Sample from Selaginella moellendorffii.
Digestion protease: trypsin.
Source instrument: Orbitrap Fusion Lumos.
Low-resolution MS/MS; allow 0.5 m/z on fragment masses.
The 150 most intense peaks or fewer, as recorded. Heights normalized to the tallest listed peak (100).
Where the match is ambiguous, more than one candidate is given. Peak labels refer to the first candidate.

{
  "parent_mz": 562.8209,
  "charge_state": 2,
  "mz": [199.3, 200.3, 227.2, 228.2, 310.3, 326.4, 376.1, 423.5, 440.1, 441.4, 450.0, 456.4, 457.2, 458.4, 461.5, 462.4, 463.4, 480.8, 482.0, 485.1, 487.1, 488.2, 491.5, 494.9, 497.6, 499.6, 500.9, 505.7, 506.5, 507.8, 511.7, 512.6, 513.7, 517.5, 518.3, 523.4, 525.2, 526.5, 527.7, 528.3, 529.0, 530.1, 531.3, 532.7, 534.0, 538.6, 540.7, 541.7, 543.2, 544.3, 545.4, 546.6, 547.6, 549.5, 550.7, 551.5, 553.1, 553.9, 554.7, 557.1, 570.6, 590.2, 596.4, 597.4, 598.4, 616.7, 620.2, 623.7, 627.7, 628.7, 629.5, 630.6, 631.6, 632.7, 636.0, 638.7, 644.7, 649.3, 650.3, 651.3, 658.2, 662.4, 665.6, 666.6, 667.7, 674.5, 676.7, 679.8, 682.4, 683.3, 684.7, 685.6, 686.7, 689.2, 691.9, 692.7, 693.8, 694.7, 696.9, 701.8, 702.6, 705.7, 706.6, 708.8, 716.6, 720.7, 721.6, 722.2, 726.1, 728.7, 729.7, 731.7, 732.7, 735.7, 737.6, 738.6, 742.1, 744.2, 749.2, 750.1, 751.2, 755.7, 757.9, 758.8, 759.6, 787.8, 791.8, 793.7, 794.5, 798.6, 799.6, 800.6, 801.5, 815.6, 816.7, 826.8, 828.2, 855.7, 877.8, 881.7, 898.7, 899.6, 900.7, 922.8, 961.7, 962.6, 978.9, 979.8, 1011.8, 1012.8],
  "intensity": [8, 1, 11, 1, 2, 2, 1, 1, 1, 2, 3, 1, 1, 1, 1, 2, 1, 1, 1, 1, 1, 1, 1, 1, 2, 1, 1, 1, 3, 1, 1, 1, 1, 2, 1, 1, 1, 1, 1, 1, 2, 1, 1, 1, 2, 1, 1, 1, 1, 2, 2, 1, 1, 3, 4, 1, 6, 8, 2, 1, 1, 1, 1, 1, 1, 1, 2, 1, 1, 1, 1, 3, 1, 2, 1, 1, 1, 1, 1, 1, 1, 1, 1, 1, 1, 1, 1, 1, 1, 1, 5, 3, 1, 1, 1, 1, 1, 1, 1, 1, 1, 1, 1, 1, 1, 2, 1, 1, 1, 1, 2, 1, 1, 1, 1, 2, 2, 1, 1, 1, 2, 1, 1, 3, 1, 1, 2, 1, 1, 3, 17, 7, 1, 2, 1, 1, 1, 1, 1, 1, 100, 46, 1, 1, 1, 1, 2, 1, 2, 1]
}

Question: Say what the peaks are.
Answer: a2 199.3, b2 227.2, y2 310.3, y7++ 450.0, y8++ 506.5, precursor-H2O++ 553.9, b7-NH3 798.6, y6 799.6, y6 M+1 800.6, y7 898.7, y7 M+1 899.6

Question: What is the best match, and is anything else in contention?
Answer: LIVDNFLYK (very strong, 99%)

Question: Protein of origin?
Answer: isopentenyl-diphosphate Delta-isomerase (SELMODRAFT_139849, D8QMV6), residues 206 to 214; it is shared, with other genes numbering 1.